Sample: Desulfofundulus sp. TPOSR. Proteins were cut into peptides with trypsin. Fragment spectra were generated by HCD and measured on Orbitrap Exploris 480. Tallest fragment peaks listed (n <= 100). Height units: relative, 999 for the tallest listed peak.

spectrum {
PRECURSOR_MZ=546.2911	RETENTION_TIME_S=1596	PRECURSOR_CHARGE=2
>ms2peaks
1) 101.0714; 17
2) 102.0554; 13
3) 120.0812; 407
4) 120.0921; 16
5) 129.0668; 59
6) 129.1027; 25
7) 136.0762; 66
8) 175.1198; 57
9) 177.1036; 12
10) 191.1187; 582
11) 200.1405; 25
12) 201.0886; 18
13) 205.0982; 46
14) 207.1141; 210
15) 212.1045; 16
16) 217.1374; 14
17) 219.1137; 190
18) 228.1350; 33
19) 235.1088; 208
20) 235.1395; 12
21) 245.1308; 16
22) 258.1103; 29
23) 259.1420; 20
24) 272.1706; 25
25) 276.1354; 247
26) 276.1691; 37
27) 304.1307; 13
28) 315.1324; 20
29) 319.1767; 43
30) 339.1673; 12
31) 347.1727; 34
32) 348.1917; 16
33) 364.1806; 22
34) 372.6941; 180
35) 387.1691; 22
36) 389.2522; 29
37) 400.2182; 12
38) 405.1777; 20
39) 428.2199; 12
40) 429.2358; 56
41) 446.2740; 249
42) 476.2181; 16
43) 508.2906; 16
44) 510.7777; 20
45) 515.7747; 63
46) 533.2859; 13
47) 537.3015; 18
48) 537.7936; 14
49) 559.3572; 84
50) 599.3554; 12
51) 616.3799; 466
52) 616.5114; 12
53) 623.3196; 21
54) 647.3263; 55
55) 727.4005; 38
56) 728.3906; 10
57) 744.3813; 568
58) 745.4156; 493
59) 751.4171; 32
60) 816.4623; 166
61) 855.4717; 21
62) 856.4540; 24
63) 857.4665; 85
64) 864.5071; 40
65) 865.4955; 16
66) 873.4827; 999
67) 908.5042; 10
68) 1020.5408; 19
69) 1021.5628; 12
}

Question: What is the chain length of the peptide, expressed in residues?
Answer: It contains 9 residues.

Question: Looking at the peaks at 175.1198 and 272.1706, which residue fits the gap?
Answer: The gap comes to 97.0508. The residue that fits is proline (P), residue mass 97.0528.

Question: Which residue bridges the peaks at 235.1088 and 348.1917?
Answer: For a gap of 113.0829, the match is leucine or isoleucine (L/I), with residue mass 113.0841.

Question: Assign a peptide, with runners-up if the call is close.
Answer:
1) AYLPNNFPR, probability 90%

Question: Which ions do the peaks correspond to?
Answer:
immonium F	120.0812
immonium Y	136.0762
y1	175.1198
a2	207.1141
b2	235.1088
y2	272.1706
b3	348.1917
y6-NH3++	364.1806
y6++	372.6941
y7++	429.2358
y4	533.2859
y5	647.3263
y6	744.3813
y7	857.4665

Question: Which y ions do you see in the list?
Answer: y1, y2, y4, y5, y6 and y7.